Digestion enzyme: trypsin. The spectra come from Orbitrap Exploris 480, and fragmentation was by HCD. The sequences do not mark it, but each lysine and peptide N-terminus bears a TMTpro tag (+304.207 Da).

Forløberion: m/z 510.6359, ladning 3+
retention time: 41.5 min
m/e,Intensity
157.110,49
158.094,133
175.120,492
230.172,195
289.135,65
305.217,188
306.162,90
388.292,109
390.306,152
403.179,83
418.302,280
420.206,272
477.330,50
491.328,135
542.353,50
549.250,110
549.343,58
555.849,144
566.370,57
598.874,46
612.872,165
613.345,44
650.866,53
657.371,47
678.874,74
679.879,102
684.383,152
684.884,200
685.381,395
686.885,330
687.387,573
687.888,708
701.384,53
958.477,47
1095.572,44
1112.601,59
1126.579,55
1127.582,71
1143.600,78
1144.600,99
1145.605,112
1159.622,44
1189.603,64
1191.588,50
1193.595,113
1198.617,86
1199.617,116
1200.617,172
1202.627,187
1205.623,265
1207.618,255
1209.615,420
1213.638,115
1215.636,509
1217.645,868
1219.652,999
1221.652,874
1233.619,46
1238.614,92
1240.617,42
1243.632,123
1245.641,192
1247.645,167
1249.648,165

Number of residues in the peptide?
A total of 7 residues.

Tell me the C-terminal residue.
Arginine, symbol R.

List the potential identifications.
IMKENMR
Confidence: 0.99

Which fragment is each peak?
mz,ion
175.120,y1
418.302,b1
420.206,y3
305.217,whole tag
612.872,b5(2+)
390.306,a1
555.849,b4(2+)
491.328,b3(2+)
158.094,y1-NH3
549.250,y4
306.162,y2
403.179,y3-NH3
289.135,y2-NH3
1112.601,y6
549.343,b2
157.110,y1-H2O
1095.572,y6-NH3